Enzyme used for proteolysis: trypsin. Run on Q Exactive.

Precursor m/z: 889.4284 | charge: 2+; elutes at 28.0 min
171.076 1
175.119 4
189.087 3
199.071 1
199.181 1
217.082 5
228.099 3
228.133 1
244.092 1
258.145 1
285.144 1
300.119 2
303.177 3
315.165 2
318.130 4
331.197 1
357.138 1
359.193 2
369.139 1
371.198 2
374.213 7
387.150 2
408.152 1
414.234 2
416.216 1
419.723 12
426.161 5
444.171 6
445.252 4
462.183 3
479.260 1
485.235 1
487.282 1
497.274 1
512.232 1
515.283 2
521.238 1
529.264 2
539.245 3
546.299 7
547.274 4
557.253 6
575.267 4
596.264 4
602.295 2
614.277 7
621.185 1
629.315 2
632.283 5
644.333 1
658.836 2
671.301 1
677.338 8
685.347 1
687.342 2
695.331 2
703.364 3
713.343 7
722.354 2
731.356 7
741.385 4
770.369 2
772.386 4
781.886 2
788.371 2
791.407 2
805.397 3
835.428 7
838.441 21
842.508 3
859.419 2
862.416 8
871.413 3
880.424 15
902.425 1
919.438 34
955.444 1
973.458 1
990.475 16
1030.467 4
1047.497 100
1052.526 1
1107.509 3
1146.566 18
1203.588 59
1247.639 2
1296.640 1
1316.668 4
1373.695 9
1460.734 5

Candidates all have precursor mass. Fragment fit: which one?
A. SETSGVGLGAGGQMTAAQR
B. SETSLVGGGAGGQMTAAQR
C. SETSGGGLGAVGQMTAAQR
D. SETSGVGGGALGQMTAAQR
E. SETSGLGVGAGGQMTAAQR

The answer is SETSGLGVGAGGQMTAAQR, option E.

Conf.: 0.99
Peak assignments: [(175.119, "y1"), (189.087, "a2"), (199.071, "b2-H2O"), (217.082, "b2"), (228.133, "int. GLG"), (258.145, "int. SGL"), (300.119, "b3-H2O"), (303.177, "y2"), (315.165, "int. SGLG"), (318.130, "b3"), (359.193, "int. TSGL"), (374.213, "y3"), (387.150, "b4-H2O"), (444.171, "b5-H2O"), (445.252, "y4"), (462.183, "b5"), (546.299, "y5"), (547.274, "a6"), (557.253, "b6-H2O"), (575.267, "b6"), (602.295, "y13++"), (614.277, "b7-H2O"), (632.283, "b7"), (658.836, "y14++"), (677.338, "y6"), (687.342, "y15++"), (703.364, "a8"), (713.343, "b8-H2O"), (722.354, "y16-NH3++"), (731.356, "b8"), (770.369, "b9-H2O"), (772.386, "y17-H2O++"), (788.371, "b9"), (805.397, "y7"), (859.419, "b10"), (862.416, "y8"), (880.424, "prec-H2O++"), (919.438, "y9"), (955.444, "b12-H2O"), (973.458, "b12"), (990.475, "y10"), (1030.467, "y11-NH3"), (1047.497, "y11"), (1146.566, "y12"), (1203.588, "y13"), (1316.668, "y14"), (1373.695, "y15"), (1460.734, "y16")]